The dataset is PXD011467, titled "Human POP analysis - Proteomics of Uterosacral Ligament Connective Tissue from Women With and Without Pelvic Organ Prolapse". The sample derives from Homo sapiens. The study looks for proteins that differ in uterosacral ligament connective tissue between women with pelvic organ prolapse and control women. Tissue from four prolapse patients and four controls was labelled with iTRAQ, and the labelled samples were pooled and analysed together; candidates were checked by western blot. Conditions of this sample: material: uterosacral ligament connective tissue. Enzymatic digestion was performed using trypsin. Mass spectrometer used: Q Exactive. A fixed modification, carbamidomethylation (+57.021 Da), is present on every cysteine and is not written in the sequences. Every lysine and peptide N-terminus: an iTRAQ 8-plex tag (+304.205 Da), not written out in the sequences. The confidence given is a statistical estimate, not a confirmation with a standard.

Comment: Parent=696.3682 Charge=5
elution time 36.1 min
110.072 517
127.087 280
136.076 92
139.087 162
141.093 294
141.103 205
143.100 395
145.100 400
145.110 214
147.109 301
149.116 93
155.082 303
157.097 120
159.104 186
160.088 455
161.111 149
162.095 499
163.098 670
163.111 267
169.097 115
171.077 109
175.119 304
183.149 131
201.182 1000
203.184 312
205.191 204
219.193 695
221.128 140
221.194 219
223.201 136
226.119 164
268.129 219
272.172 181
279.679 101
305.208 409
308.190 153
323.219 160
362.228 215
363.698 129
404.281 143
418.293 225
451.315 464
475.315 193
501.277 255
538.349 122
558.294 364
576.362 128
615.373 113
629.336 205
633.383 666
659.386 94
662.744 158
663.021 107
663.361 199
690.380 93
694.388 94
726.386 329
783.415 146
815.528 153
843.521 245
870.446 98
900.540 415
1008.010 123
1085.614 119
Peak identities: 175.12 [y1 +R], 501.28 [y5], 558.29 [y6 +G], 629.34 [y7 +A], 726.39 [y8 +P], 363.70 [y8++], 783.42 [y9 +G], 870.45 [y10 +S], 1008.01 [y19++], 362.23 [b1 +G], 475.32 [b2 +L], 576.36 [b3 +T], 633.38 [b4 +G], 843.52 [b6 +PI], 900.54 [b7 +G], 615.37 [b4-H2O], 815.53 [a6], 226.12 [internal GPA], 268.13 [internal GPP[Oxidation]]
Call: GLTGPIGPP[Oxidation]GPAGAP[Oxidation]GDKGESGPSGPAGPTGAR, probability 30%
Measured neutral mass: 3476.805 Da